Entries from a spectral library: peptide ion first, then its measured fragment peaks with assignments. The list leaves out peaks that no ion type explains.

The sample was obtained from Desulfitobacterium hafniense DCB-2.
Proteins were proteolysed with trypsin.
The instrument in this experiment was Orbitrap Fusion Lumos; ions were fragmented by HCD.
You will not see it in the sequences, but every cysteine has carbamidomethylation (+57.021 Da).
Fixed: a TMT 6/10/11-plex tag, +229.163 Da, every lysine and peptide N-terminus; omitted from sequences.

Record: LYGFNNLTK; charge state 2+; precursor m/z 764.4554
```text
120.081 , 11 immonium F;
136.076 , 3 immonium Y;
221.093 , 1 internal YG;
229.094 , 2 internal NN;
230.172 , 100 whole tag;
262.120 , 2 internal FN;
315.262 , 26 a1+;
319.143 , 1 internal GFN;
342.179 , 1 internal NNL;
343.257 , 34 b1+;
376.164 , 1 internal FNN;
376.278 , 19 y1+;
433.186 , 1 internal GFNN;
459.316 , 2 y2-H2O+;
477.327 , 21 y2+;
482.207 , 1 internal YGFN;
506.321 , 18 b2+;
563.343 , 16 b3+;
590.412 , 9 y3+;
682.417 , 12 a4+;
687.429 , 2 y4-NH3+;
704.455 , 9 y4+;
710.412 , 11 b4+;
755.450 , 1 p-H2O++;
755.942 , 4 p-NH3++;
796.461 , 3 a5+;
801.473 , 3 y5-NH3+;
807.428 , 2 b5-NH3+;
818.499 , 9 y5+;
824.456 , 15 b5+;
910.505 , 7 a6+;
921.473 , 2 b6-NH3+;
938.500 , 24 b6+;
965.569 , 4 y6+;
1005.565 , 3 y7-NH3+;
1022.590 , 13 y7+;
1051.584 , 10 b7+;
1124.636 , 1 a8+;
1152.632 , 4 b8+;
1168.629 , 3 y8-NH3+;
1185.654 , 17 y8+
```
Certainty: 0.99

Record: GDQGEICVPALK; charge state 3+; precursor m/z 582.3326
```text
102.056 , 7 immonium E;
133.044 , 19 immonium C(cam);
141.103 , 16 internal PA-CO;
169.098 , 16 internal PA;
187.073 , 5 internal GE;
197.130 , 4 internal VP;
230.172 , 23 whole tag;
274.124 , 1 internal IC;
282.184 , 2 internal PAL;
287.194 , 3 b1+;
329.231 , 14 y4++;
376.279 , 41 y1+;
402.222 , 19 b2+;
489.364 , 40 y2+;
502.287 , 2 a3+;
530.282 , 13 b3+;
559.308 , 2 a4+;
560.402 , 33 y3+;
570.277 , 4 b4-NH3+;
587.304 , 26 b4+;
639.446 , 1 y4-H2O+;
657.455 , 100 y4+;
672.394 , 2 y10++;
688.352 , 20 a5+;
699.322 , 2 b5-NH3+;
716.347 , 100 b5+;
756.525 , 4 y5+;
801.437 , 11 a6+;
811.421 , 1 b6-H2O+;
829.432 , 32 b6+;
916.555 , 2 y6+;
961.468 , 12 a7+;
972.440 , 1 b7-NH3+;
989.463 , 20 b7+;
1060.537 , 4 a8+;
1088.532 , 3 b8+
```
Certainty: 0.99

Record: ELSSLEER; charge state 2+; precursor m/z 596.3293
```text
102.056 , 27 immonium E;
112.088 , 7 immonium R-NH3;
158.094 , 25 y1-NH3+;
175.120 , 95 y1+;
230.172 , 74 whole tag;
286.153 , 5 y2-H2O+;
287.138 , 13 y2-NH3+;
304.164 , 100 y2+;
331.221 , 20 a1+;
359.216 , 41 b1+;
433.208 , 6 y3+;
444.307 , 6 a2+;
472.301 , 19 b2+;
541.323 , 7 b3-H2O+;
559.334 , 29 b3+;
587.328 , 37 p-H2O++;
618.372 , 14 a4+;
628.356 , 23 b4-H2O+;
633.325 , 6 y5+;
646.366 , 70 b4+;
720.358 , 16 y6+;
731.458 , 11 a5+;
741.441 , 13 b5-H2O+;
759.451 , 32 b5+;
833.442 , 34 y7+;
860.499 , 14 a6+;
888.494 , 47 b6+;
1017.532 , 14 b7+
```
Certainty: 0.99